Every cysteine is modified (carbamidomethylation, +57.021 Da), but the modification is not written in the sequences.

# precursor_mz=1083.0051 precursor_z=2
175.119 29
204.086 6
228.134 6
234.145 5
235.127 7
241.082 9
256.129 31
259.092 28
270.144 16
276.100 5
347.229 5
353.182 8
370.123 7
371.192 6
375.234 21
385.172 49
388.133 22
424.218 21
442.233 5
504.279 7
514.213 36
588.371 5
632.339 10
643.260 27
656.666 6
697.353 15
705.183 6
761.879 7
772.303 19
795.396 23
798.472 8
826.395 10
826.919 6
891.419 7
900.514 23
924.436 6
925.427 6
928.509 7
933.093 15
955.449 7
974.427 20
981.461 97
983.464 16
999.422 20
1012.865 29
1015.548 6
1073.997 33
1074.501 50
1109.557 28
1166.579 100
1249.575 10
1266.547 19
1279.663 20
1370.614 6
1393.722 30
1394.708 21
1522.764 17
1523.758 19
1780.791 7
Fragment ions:
m/z 175.119: y1
m/z 228.134: a2
m/z 241.082: internal EE-H2O
m/z 256.129: b2
m/z 259.092: internal EE
m/z 370.123: internal EEE-H2O
m/z 375.234: y3
m/z 385.172: b3
m/z 388.133: internal EEE
m/z 504.279: y4
m/z 514.213: b4
m/z 632.339: y5
m/z 643.260: b5
m/z 697.353: y12^2
m/z 761.879: y13^2
m/z 772.303: b6
m/z 795.396: y6
m/z 826.395: y14^2
m/z 924.436: y7
m/z 955.449: y16^2
m/z 981.461: y8
m/z 999.422: b8
m/z 1073.997: precursor-H2O^2
m/z 1074.501: precursor-NH3^2
m/z 1109.557: y9
m/z 1166.579: y10
m/z 1279.663: y11
m/z 1370.614: b12
m/z 1393.722: y12
m/z 1522.764: y13
m/z 1523.758: y13 M+1
Proposed sequence: [Formyl]-NLEEEENLGKGEYQESLR 90%
Calculated monoisotopic mass: 2163.9920 Da; Mass error: +1.7 ppm; Cleavages seen: 15 of 17; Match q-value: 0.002; From protein: Nestin (NES, P48681); Organism: Homo sapiens; Precursor neutral mass: 2163.996 Da

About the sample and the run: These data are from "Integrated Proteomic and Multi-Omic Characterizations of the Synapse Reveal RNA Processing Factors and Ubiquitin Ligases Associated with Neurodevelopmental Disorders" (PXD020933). Species listed for the study: Homo sapiens and Mus musculus. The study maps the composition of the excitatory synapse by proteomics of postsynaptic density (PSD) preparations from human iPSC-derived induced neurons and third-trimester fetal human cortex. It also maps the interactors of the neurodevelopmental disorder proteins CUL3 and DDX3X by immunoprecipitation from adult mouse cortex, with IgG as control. Experimental condition: strain: hiPSC-derived induced neurons; material: induced neurons; time: 3 weeks; extract: postsynaptic density fraction. Enzymatic digestion was performed using trypsin. For these measurements the instrument was Q Exactive and fragmentation was done by HCD.